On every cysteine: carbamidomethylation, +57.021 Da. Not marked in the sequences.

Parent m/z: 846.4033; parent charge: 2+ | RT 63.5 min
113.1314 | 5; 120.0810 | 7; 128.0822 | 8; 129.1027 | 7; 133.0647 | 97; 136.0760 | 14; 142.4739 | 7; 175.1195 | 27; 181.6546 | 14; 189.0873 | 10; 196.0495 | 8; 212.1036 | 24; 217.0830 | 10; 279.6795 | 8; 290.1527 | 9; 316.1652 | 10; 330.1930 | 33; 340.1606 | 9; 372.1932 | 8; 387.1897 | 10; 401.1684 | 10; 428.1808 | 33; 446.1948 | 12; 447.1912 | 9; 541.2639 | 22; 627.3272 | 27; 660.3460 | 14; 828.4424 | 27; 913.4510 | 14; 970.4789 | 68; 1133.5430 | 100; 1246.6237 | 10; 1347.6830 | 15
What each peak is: 175.1195 (y1) | 627.3272 (y7) | 913.4510 (y10) | 970.4789 (y11) | 1133.5430 (y12) | 1246.6237 (y13) | 1347.6830 (y14) | 217.0830 (b2) | 446.1948 (b4) | 428.1808 (b4-H2O) | 541.2639 (b5-H2O) | 189.0873 (a2) | 212.1036 (internal PGG) | 136.0760 (immonium Y)
Peptide: SEQTIYGANTPGGSGPR (confidence 99%)
Molecular formula: C70H110N22O27; Calculated mass: 1690.7911 Da; Precursor error: +0.6 ppm; Cleavages seen: 8 of 16

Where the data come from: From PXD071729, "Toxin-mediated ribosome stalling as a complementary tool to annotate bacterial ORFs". This one is from Mycobacterium tuberculosis H37Rv. The digesting enzyme was trypsin. These spectra were measured on Orbitrap Eclipse.